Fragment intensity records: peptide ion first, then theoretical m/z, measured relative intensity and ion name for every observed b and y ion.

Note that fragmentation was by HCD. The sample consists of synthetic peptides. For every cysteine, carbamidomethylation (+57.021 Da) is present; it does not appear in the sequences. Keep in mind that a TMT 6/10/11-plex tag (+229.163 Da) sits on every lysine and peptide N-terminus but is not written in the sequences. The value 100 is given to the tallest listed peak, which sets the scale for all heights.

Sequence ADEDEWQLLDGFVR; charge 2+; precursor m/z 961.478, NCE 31
175.119	14	y1
274.187	2	y2
301.207	9	b1
416.234	23	b2
478.277	100	y4
545.277	7	b3
593.304	7	y5
660.304	31	b4
706.388	5	y6
789.346	19	b5
819.472	5	y7
975.426	10	b6
1103.484	17	b7
1133.610	12	y9
1216.568	12	b8
1262.653	22	y10
1329.652	6	b9
1377.680	5	y11
1444.679	51	b10
1506.722	15	y12
1621.749	7	y13
1648.769	2	b12
1747.838	4	b13

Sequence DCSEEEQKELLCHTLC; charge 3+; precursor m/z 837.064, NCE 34
179.048	45	y1
292.133	9	y2
345.197	25	b1
393.180	2	y3
505.228	8	b2
530.239	10	y4
592.260	8	b3
690.270	4	y5
721.302	19	b4
732.856	29	b8++
797.377	100	b9++
803.354	1	y6
850.345	17	b5
853.919	75	b10++
910.461	62	b11++
916.438	1	y7
979.388	11	b6
990.476	45	b12++
1059.006	3	b13++
1107.446	5	b7

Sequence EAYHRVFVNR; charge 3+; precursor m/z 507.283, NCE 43
175.119	100	y1
289.162	11	y2
359.213	24	b1
388.230	12	y3
430.250	47	b2
443.740	23	b5++
464.267	11	y7++
493.274	13	b6++
535.299	31	y4
566.809	18	b7++
581.317	49	y9++
593.313	48	b3
616.343	11	b8++
634.367	48	y5
673.364	18	b9++

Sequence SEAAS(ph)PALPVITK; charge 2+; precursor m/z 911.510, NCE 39
317.202	16	b1
376.276	44	y1
446.245	39	b2
477.323	49	y2
517.282	39	b3
588.319	27	b4
590.407	35	y3
689.476	3	y4
786.529	100	y5
899.613	16	y6
923.407	5	b7
970.650	4	y7
1036.491	5	b8
1067.703	27	y8

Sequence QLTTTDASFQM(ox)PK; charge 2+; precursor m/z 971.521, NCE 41
358.229	100	b1
376.276	28	y1
471.313	60	b2
473.328	95	y2
572.361	24	b3
620.364	1	y3
673.408	13	b4
774.456	6	b5
889.483	40	b6
960.520	12	b7
1047.552	14	b8
1194.620	4	b9
1322.679	4	b10

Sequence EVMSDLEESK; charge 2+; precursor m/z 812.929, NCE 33
359.213	73	b1
376.276	31	y1
458.281	58	b2
463.308	46	y2
589.322	38	b3
592.350	31	y3
676.354	15	b4
721.393	27	y4
791.381	100	b5
834.477	73	y5
904.465	19	b6
949.504	12	y6
1033.507	35	b7
1036.536	38	y7
1162.550	35	b8
1167.576	46	y8
1249.582	15	b9
1266.645	35	y9

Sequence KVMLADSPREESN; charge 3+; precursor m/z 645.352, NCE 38
133.061	19	y1
220.093	11	y2
294.218	49	b1++
343.752	57	b2++
409.272	83	b3++
465.814	41	b4++
501.333	12	b5++
558.846	100	b6++
587.428	13	b1
602.362	41	b7++
650.889	5	b8++
731.332	7	y6
818.364	48	y7
857.982	5	b11++
933.391	8	y8
1004.428	13	y9
1117.512	8	y10
1347.621	4	y12

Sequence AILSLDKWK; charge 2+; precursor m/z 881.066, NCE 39
301.207	100	b1
376.276	67	y1
414.291	90	b2
517.824	8	y4++
527.375	51	b3
562.355	32	y2
574.366	5	y5++
600.392	10	b7++
614.407	28	b4
617.882	7	y6++
674.424	13	y7++
693.431	10	b8++
727.492	8	b5
730.966	7	y8++
842.518	56	b6
919.613	70	y3
1034.640	21	y4
1147.724	6	y5
1199.776	11	b7
1234.756	32	y6
1385.856	7	b8
1460.924	10	y8

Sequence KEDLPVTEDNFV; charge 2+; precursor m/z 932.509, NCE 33
265.155	13	y2
379.198	1	y3
570.855	53	b6++
587.428	8	b1
621.379	24	b7++
685.900	25	b8++
716.471	5	b2
724.315	2	y6
743.414	100	b9++
800.435	76	b10++
831.498	54	b3
873.969	17	b11++
920.436	3	y8
944.582	25	b4
1033.520	2	y9
1041.635	4	b5
1140.703	13	b6
1241.751	3	b7
1370.793	3	b8
1485.820	3	b9
1599.863	1	b10

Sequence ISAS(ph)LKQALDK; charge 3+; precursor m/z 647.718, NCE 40
343.254	45	b1
376.276	100	y1
430.286	26	b2
491.303	18	y2
501.323	7	b3
569.836	4	b6++
580.874	9	y6++
604.387	24	y3
637.416	20	y7++
675.424	16	y4
803.482	11	y5
1138.664	14	b6

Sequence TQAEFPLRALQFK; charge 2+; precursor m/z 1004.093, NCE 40
331.218	50	b1
376.276	54	y1
459.276	47	b2
496.316	4	y6++
523.344	38	y2
530.314	45	b3
586.835	7	b8++
601.385	10	y8++
651.403	24	y3
659.356	100	b4
674.919	20	y9++
742.925	8	b11++
764.487	22	y4
806.425	61	b5
816.459	7	b12++
835.524	26	y5
903.477	6	b6
1016.561	9	b7
1172.662	6	b8
1201.762	25	y8
1348.830	20	y9
1356.784	6	b10
1477.873	6	y10
1548.910	12	y11
1676.969	5	y12

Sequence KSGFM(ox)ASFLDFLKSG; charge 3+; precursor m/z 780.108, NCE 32
439.779	18	b4++
513.296	41	b5++
520.329	85	y3
548.815	29	b6++
578.334	15	y8++
587.428	6	b1
592.331	70	b7++
633.413	54	y4
657.369	15	y10++
665.865	62	b8++
722.407	49	b9++
853.455	26	b11++
895.509	100	y6
909.997	9	b12++
1008.593	51	y7
1155.661	26	y8
1242.693	20	y9
1313.730	9	y10

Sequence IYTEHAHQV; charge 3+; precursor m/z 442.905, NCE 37
118.086	14	y1
246.145	7	y2
296.154	4	y5++
343.254	100	b1
383.204	13	y3
411.199	1	y7++
454.241	6	y4
472.756	15	b6++
506.318	73	b2
541.285	8	b7++
591.300	3	y5
607.365	40	b3
736.408	82	b4
873.467	36	b5
944.504	27	b6

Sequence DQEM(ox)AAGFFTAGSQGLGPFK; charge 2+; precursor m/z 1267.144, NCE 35
345.197	37	b1
376.276	52	y1
473.256	20	b2
523.344	4	y2
602.298	42	b3
620.397	54	y3
677.418	100	y4
749.334	13	b4
790.502	17	y5
820.371	14	b5
847.524	45	y6
891.408	14	b6
948.429	8	b7
975.582	11	y7
1062.615	13	y8
1095.498	10	b8
1119.636	31	y9
1190.673	23	y10
1242.566	6	b9
1291.721	18	y11
1343.614	4	b10
1414.651	4	b11
1438.789	13	y12
1471.672	1	b12
1558.704	1	b13
1585.858	4	y13
1642.879	13	y14
1713.916	8	y15
1784.953	4	y16